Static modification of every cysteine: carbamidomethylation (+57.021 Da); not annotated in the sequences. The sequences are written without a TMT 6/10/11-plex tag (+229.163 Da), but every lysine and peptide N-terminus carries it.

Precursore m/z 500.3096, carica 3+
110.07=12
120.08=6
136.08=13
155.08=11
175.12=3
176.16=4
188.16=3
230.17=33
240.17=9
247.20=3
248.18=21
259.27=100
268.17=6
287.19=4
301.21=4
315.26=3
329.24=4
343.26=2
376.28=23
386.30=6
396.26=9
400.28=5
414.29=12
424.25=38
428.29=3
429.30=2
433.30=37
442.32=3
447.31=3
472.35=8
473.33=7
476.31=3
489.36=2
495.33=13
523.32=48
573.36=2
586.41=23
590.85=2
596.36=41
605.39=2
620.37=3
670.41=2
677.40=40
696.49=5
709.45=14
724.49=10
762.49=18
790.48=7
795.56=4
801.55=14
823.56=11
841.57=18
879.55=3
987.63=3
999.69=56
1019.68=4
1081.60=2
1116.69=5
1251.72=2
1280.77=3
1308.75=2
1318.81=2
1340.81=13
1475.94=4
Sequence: GHVPGIIYGK
Reliability: 99%
PTMs: only the fixed ones
Formula: C65[13C]8H117N15[15N]2O16
Monoisotopic mass: 1497.9073 Da
Precursor error: -0.2 ppm
Bonds covered: 9 of 9
From protein: General stress protein Ctc (ctc, P14194)
Residues: 24-33
Neutral mass: 1497.907 Da
Stretches of unproven order: none
Fragment matches:
  523.32 b3
  596.36 y3
  677.40 b5
  424.25 b2
  433.30 y2
  230.17 whole tag
  376.28 y1
  762.49 a6
  709.45 y4
  495.33 a3
  136.08 imm Y
  110.07 imm H
  396.26 a2
  790.48 b6
  268.17 internal PGI
  287.19 b1
  879.55 y6
  620.37 b4

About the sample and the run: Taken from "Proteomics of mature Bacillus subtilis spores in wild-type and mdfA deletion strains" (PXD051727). The sample derives from Bacillus subtilis PY79. Recorded for this sample: strain: PY79; material: mature spores; extract: high pH reversed-phase peptide fraction; fraction: 6. Enzyme used for proteolysis: trypsin. For these measurements the instrument was Orbitrap Fusion.